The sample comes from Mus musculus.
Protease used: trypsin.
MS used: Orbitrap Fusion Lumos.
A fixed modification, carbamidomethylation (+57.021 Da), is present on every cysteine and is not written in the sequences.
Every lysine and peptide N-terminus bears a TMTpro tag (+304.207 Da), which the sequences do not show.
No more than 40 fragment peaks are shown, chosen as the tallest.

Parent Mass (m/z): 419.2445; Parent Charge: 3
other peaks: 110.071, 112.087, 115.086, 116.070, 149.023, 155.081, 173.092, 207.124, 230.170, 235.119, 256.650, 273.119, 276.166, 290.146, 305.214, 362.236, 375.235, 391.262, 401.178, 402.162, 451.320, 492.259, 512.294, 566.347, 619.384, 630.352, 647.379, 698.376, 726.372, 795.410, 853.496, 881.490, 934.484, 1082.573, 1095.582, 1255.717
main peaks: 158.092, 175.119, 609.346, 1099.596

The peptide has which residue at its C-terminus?
Arginine (R).

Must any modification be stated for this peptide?
No reportable modification.

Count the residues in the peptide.
It has 8 residues.

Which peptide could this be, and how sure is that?
1. RGEPHVTR (99%)

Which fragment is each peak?
110.07 is H immonium; 112.09 is R-NH3 immonium; 158.09 is y(1)-NH3; 175.12 is y(1); 207.12 is internal PH-CO; 235.12 is internal PH; 256.65 is y(4)++; 276.17 is y(2); 305.21 is cleaved tag; 375.24 is y(3); 512.29 is y(4); 609.35 is y(5); 619.38 is a(3); 630.35 is b(3)-NH3; 647.38 is b(3); 795.41 is y(7); 853.50 is a(5); 881.49 is b(5); 1255.72 is p

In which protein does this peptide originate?
Serine/threonine-protein phosphatase 2A catalytic subunit alpha isoform (Ppp2ca, P63330), residues 295 to 302; it is shared, with other genes numbering 1.